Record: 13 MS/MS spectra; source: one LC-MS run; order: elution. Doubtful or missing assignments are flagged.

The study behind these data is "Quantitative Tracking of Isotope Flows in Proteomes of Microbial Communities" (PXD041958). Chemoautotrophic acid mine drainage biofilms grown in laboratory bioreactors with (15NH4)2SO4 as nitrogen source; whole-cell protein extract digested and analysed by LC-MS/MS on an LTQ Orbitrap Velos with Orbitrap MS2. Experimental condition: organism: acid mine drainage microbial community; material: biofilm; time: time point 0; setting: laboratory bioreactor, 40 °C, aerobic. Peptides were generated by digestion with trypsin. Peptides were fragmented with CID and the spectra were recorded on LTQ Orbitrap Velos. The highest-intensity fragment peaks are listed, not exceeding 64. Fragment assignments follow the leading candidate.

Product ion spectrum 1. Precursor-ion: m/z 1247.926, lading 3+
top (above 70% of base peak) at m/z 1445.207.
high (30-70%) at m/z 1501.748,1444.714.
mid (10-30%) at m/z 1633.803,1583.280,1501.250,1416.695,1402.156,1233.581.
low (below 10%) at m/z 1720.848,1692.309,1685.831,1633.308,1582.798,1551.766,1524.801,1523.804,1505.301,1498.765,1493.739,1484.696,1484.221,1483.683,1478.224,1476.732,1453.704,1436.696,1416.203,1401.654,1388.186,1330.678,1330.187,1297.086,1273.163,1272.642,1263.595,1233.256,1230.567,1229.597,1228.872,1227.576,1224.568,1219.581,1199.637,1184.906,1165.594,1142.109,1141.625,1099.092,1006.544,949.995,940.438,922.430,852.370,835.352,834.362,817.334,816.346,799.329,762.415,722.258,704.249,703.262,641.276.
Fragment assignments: 1445.207 = y_27++ | 1501.748 = y_28++ | 1416.695 = y_26++ | 1583.280 = y_29++ | 1633.803 = y_30++ | 1330.678 = y_24++ | 949.995 = y_17++ | 1184.906 = y_33+++ | 1142.109 = y_21++ | 1273.163 = y_23++ | 835.352 = b_8-NH3 | 1388.186 = y_25++ | 852.370 = b_8 | 834.362 = b_8-H2O | 1199.637 = y_22++ | 1436.696 = y_27-NH3++ | 1006.544 = y_18++ | 1524.801 = y_14 iso1 | 1523.804 = y_14 | 762.415 = y_14++ | 722.258 = b_7-NH3
Proposed peptide: STNGDTYLGGDDFDSALIDFIASSYLQ[Deamidated]EAGIDLKK via the M+1 peak
Reliability: fairly confident, 90%
Lower-ranked matches: nothing close
Observed mass: 3740.756 Da (M+1 peak)

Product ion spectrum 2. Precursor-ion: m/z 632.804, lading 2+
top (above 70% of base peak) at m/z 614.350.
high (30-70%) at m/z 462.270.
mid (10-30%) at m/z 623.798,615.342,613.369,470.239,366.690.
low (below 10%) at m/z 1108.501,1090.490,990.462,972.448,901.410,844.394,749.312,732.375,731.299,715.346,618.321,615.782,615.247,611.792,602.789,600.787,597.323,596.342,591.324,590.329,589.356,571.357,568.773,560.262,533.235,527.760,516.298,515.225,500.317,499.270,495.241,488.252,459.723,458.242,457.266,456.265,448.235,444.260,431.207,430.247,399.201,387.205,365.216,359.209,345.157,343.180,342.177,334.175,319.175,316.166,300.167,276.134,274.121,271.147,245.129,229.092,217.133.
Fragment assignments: 623.798 = p-H2O++ | 366.690 = y_6++ | 901.410 = y_8-NH3 | 715.346 = y_6-NH3 | 516.298 = y_4 | 431.207 = y_7++ | 732.375 = y_6 | 1090.490 = b_11 | 499.270 = y_4-NH3 | 533.235 = b_6 | 568.773 = y_10++ | 495.241 = y_9++ | 972.448 = y_9-NH3 | 515.225 = b_6-H2O | 844.394 = y_7-NH3 | 276.134 = b_3 | 749.312 = b_8 | 459.723 = y_8++ | 560.262 = y_10-NH3++ | 731.299 = b_8-H2O
Proposed peptide: AGFAGESQ[Deamidated]ANRR
Reliability: confident, 98%
Lower-ranked matches: nothing close
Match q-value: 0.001; Observed mass: 1263.593 Da

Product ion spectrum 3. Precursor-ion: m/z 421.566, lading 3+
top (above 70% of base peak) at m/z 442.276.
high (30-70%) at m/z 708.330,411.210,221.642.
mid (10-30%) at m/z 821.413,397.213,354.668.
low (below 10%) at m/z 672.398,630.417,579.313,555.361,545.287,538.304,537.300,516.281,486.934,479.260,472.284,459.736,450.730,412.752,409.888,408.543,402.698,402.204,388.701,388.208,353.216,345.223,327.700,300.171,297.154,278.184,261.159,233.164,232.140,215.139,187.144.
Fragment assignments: 442.276 = y_4 | 221.642 = y_4++ | 411.210 = b_7++ | 708.330 = b_6 | 354.668 = b_6++ | 821.413 = b_7 | 402.698 = b_7-NH3++ | 345.223 = y_3 | 232.140 = y_2 | 278.184 = y_5++ | 459.736 = b_8++ | 402.204 = b_7-H2O++ | 479.260 = b_4 | 516.281 = b_9++ | 555.361 = y_5 | 450.730 = b_8-H2O++ | 297.154 = b_5++
Proposed peptide: HQ[Deamidated]VINDLPLGR
Reliability: fairly confident, 95%
Lower-ranked matches: nothing close
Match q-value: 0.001; Observed mass: 1261.676 Da

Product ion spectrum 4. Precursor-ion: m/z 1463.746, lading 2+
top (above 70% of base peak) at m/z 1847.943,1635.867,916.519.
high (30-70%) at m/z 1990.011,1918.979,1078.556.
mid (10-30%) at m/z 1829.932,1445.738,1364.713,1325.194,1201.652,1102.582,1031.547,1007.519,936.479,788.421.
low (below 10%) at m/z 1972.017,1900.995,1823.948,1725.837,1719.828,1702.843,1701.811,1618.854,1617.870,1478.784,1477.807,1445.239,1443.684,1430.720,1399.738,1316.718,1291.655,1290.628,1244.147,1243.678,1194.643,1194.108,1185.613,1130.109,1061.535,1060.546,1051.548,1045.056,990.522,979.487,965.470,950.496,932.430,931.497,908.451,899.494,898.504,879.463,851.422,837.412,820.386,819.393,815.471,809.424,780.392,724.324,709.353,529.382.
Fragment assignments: 1847.943 = y_17 | 1635.867 = y_15 | 916.519 = y_8 | 1078.556 = b_10 | 1918.979 = y_18 | 1990.011 = y_19 | 1102.582 = y_10 | 1007.519 = b_9 | 1201.652 = y_11 | 1364.713 = y_12 | 1829.932 = y_17-H2O | 1031.547 = y_9 | 1325.194 = y_25++ | 936.479 = b_8 | 837.412 = b_7 | 1618.854 = y_15-NH3 | 1130.109 = y_22++ | 529.382 = y_4 | 1290.628 = b_12 | 1060.546 = b_10-H2O | 1185.613 = y_23-NH3++ | 1617.870 = y_15-H2O | 809.424 = y_15-H2O++ | 1045.056 = y_20++ | 1061.535 = b_10-NH3 | 899.494 = y_8-NH3 | 815.471 = y_7 | 898.504 = y_8-H2O | 724.324 = b_6 | 819.393 = b_7-H2O | 1972.017 = y_19-H2O | 1477.807 = y_13 | 820.386 = b_7-NH3
Proposed peptide: FEYVQGIVAAPDGTLYVADTGNDLIRK via the M+1 peak
Reliability: confident, 99%
Lower-ranked matches: nothing close
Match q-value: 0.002; Observed mass: 2925.477 Da (M+1 peak)

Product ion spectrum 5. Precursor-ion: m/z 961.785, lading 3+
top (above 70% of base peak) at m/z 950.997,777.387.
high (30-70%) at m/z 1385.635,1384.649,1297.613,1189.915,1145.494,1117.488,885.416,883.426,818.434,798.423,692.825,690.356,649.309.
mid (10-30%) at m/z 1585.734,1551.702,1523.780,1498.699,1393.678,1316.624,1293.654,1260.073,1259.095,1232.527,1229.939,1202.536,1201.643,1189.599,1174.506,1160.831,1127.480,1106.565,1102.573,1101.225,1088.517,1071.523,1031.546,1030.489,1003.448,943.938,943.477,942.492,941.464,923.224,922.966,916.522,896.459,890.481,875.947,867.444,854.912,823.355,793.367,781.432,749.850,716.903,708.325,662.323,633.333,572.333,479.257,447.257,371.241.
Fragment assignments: 1297.613 = y_11 | 649.309 = y_11++ | 798.423 = y_6 | 1384.649 = y_12 | 885.416 = y_23+++ | 692.825 = y_12++ | 1117.488 = b_9 | 883.426 = y_16++ | 1385.635 = b_12 | 1202.536 = y_21++ | 1498.699 = b_13 | 749.850 = b_13++ | 1030.489 = y_18++ | 854.912 = y_15++ | 1259.095 = y_22++ | 1071.523 = y_9 | 793.367 = b_14++ | 867.444 = y_7-H2O | 823.355 = b_7 | 1174.506 = b_10 | 572.333 = y_4 | 1585.734 = b_14 | 708.325 = b_6 | 479.257 = b_4
Proposed peptide: VEHLNDDFFGPNISPEDASPEHLFR via the M+1 peak
Reliability: confident, 99%
Lower-ranked matches: nothing close
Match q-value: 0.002; Observed mass: 2882.333 Da (M+1 peak)

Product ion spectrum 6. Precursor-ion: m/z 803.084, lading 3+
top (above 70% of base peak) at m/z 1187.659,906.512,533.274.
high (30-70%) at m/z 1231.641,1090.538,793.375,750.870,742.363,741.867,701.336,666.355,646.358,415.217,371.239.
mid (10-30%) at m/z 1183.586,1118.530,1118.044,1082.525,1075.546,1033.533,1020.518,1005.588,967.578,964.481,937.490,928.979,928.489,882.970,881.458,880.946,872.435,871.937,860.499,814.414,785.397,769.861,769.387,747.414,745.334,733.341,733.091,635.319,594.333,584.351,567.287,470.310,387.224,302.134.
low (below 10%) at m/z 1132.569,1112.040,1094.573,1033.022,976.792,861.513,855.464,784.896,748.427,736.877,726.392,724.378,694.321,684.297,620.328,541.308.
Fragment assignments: 906.512 = y_8 | 533.274 = y_5 | 1090.538 = y_20++ | 742.363 = b_14-NH3++ | 750.870 = b_14++ | 666.355 = y_12++ | 646.358 = y_6 | 741.867 = b_14-H2O++ | 701.336 = b_13++ | 1075.546 = b_10 | 872.435 = b_16-NH3++ | 928.979 = b_17-NH3++ | 937.490 = b_17++ | 928.489 = b_17-H2O++ | 882.970 = y_16++ | 880.946 = b_16++ | 1005.588 = y_9 | 871.937 = b_16-H2O++ | 736.877 = y_14-NH3++ | 1033.022 = y_19++
Proposed peptide: ILDNGEFKGTPNDVLFLPTMGK via the M+1 peak
Reliability: fairly confident, 90%
Lower-ranked matches: nothing close
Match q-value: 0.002; Observed mass: 2406.230 Da (M+1 peak)

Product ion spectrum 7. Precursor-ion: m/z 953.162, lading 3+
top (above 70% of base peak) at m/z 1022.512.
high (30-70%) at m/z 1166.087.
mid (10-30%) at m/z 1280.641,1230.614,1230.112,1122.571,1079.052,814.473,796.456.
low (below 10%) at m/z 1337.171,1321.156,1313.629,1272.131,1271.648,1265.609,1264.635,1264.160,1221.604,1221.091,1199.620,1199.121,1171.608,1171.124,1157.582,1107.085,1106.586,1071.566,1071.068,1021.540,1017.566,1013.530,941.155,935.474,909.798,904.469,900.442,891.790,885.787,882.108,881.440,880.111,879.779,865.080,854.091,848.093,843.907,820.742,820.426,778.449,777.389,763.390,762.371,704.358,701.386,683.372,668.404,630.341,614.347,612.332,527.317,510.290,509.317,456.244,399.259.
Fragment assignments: 1022.512 = y_19++ | 1166.087 = y_22++ | 1122.571 = y_21++ | 1230.614 = y_23++ iso1 | 796.456 = b_8-H2O | 1079.052 = y_20++ | 1230.112 = y_23++ | 1280.641 = y_24++ | 814.473 = b_8 | 843.907 = y_16++ | 1221.604 = y_23-NH3++ | 762.371 = y_15++ | 683.372 = b_7-H2O | 527.317 = b_5 | 891.790 = y_25+++ | 854.091 = y_24+++ | 701.386 = b_7 | 1157.582 = y_22-NH3++ | 399.259 = b_4 | 614.347 = b_6 | 900.442 = y_17++ | 1337.171 = y_25++ | 509.317 = b_5-H2O | 1171.608 = y_12-H2O | 1271.648 = y_24-H2O++ | 1017.566 = y_10 | 1221.091 = y_23-H2O++ | 1272.131 = y_24-NH3++ | 510.290 = b_5-NH3
Proposed peptide: LALTQSSIPFIYGNYGDTN[Deamidated]AVASGLKR
Reliability: leaning, 70%
Lower-ranked matches: something else [doubtful, 30%]
Observed mass: 2856.464 Da

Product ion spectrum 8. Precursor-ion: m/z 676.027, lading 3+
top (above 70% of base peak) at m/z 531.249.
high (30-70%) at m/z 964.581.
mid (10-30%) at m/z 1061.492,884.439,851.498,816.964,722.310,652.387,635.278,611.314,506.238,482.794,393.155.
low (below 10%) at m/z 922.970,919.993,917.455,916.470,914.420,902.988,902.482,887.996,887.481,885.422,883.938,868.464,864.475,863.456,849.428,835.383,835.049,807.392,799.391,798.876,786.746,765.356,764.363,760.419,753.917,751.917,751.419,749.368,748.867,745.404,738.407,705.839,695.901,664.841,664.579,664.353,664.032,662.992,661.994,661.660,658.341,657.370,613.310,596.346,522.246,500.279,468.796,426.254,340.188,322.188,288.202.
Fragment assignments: 531.249 = y_9++ | 964.581 = b_9 | 482.794 = b_9++ | 816.964 = b_15++ | 722.310 = y_6 | 393.155 = y_3 | 1061.492 = y_9 | 652.387 = b_12++ | 506.238 = y_4 | 635.278 = y_5 | 851.498 = b_8 | 751.917 = b_14-H2O++ iso1 | 751.419 = b_14-H2O++ | 760.419 = b_14++ | 835.383 = y_7 | 919.993 = y_16++ | 868.464 = b_16++ | 695.901 = b_13++ | 522.246 = y_9-H2O++ | 340.188 = internal-LPE | 426.254 = b_8++ | 863.456 = y_15++ | 738.407 = b_7
Proposed peptide: SVLLSTHILPEISELCDR via the M+1 peak
Reliability: confident, 99%
Lower-ranked matches: nothing close
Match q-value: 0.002; Observed mass: 2025.059 Da (M+1 peak)

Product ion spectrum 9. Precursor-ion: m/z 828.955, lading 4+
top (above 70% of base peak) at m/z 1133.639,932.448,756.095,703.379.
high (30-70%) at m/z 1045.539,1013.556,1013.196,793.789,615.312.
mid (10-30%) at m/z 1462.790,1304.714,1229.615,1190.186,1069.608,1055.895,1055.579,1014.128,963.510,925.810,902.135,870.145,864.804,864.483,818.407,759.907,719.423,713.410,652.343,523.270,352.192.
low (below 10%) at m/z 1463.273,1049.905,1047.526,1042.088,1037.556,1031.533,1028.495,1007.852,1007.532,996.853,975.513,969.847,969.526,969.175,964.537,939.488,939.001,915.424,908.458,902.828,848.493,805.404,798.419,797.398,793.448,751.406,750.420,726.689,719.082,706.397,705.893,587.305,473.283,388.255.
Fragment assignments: 703.379 = y_6 | 1133.639 = b_20++ | 756.095 = b_20+++ | 932.448 = y_8 | 793.789 = b_21+++ | 1045.539 = y_9 | 1069.608 = b_19++ | 870.145 = b_23+++ | 713.410 = b_19+++ | 1190.186 = b_21++ | 523.270 = y_9++ | 352.192 = y_6++ | 1304.714 = b_23++ | 818.407 = y_7 | 915.424 = y_8-NH3 | 388.255 = y_3 | 587.305 = y_10++
Proposed peptide: IALLDLALEIKKPEFDTNLQINDPSMIQK via the M+2 peak
Reliability: fairly confident, 90%
Lower-ranked matches: nothing close
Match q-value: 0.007; Observed mass: 3311.791 Da (M+2 peak)

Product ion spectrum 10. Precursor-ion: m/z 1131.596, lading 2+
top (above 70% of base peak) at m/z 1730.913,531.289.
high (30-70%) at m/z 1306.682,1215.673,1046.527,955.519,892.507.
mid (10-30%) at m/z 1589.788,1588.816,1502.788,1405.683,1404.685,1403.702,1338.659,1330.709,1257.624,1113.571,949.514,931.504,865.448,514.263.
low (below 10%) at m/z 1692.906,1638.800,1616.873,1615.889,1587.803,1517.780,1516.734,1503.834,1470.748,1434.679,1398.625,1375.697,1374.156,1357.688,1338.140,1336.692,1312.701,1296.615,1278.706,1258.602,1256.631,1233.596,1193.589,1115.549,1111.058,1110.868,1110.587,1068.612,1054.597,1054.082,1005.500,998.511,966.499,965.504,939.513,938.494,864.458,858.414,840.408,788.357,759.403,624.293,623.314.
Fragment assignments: 531.289 = y_4 | 1730.913 = b_15 | 1046.527 = b_9 | 1215.673 = y_10 | 892.507 = y_15++ | 955.519 = y_8 | 1306.682 = b_11 | 1330.709 = y_11 | 514.263 = y_4-NH3 | 931.504 = b_8 | 1502.788 = b_13 | 938.494 = y_8-NH3 | 1068.612 = y_9 | 1193.589 = b_10 | 1615.889 = b_14 | 1312.701 = y_11-H2O | 759.403 = y_6
Proposed peptide: YANEALLRDFLPVLDNLER via the M+1 peak
Reliability: fairly confident, 90%
Lower-ranked matches: nothing close
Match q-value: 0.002; Observed mass: 2261.177 Da (M+1 peak)

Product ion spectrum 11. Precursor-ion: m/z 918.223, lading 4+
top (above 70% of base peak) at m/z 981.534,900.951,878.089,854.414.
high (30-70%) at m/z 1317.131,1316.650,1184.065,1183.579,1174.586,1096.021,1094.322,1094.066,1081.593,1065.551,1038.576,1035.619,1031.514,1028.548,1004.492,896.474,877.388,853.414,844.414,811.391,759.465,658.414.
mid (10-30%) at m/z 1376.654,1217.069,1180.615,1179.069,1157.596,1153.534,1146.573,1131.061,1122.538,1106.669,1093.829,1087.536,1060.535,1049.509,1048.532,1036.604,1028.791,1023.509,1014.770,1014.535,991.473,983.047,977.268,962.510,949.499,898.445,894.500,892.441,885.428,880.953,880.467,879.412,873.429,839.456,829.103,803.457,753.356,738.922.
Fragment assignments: 900.951 = b_18-H2O++ | 878.089 = b_26+++ | 854.414 = b_25+++ | 981.534 = y_18++ | 896.474 = y_16++ | 853.414 = b_17++ | 658.414 = y_6 | 844.414 = b_17-H2O++ | 1081.593 = y_20++ | 759.465 = y_7 | 1096.021 = b_22++ | 1035.619 = y_9 | 1031.514 = b_21++ | 1316.650 = b_26++ | 753.356 = b_15++ | 1060.535 = b_31+++ | 738.922 = y_13++ | 1217.069 = b_24++ | 803.457 = y_14++
Proposed peptide: ISDEGRTGSGIMGMISLLGDAENQKAIYTGLELVK via the M+3 peak
Reliability: fairly confident, 90%
Lower-ranked matches: nothing close
Observed mass: 3668.863 Da (M+3 peak)

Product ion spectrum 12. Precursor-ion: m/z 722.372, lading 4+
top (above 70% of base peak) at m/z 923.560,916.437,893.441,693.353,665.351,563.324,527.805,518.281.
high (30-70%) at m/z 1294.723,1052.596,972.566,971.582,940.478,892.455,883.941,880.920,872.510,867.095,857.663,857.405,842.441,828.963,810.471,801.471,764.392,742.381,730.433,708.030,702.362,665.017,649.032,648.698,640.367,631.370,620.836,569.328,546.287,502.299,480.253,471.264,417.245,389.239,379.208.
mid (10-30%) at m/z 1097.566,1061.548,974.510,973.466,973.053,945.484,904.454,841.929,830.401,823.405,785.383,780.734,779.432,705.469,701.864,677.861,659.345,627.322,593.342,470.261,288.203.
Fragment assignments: 527.805 = b_10++ | 563.324 = b_11++ | 693.353 = y_5 | 916.437 = y_16++ | 893.441 = y_7 | 880.920 = y_15++ | 546.287 = y_4 | 940.478 = b_18++ | 471.264 = b_9++ | 742.381 = b_14++ | 764.392 = y_6 | 883.941 = b_17++ | 417.245 = y_3 | 620.836 = b_12++ | 702.362 = y_12++ iso1 | 823.405 = y_14++ | 701.864 = y_12++ | 288.203 = y_2 | 1061.548 = b_20++ | 677.861 = b_13++
Proposed peptide: FDRGPVAVVLADNEPGELLEAFEELR via the M+1 peak
Reliability: confident, 99%
Lower-ranked matches: nothing close
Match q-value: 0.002; Observed mass: 2885.459 Da (M+1 peak)

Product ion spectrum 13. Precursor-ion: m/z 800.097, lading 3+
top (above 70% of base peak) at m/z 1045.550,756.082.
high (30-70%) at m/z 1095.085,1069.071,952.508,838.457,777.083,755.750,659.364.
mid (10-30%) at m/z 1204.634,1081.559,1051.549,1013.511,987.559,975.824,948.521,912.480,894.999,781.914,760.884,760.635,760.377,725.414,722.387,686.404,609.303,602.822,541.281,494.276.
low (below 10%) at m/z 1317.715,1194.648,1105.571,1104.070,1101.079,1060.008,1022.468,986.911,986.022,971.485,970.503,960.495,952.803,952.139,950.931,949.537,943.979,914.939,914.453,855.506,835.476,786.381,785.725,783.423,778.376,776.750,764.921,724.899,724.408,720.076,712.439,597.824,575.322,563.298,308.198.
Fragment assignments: 1081.559 = y_9 | 1204.634 = b_12 | 725.414 = y_13++ | 912.480 = y_17++ | 541.281 = y_9++ | 778.376 = b_7-NH3 | 1105.571 = b_11 | 1317.715 = b_13 | 575.322 = b_5 | 1194.648 = y_10 | 597.824 = y_10++ | 986.022 = y_18++
Proposed peptide: VSQIFGYPGGVVLPIFDALYKD
Reliability: leaning, 65%
Lower-ranked matches: something else [doubtful, 35%]
Observed mass: 2397.269 Da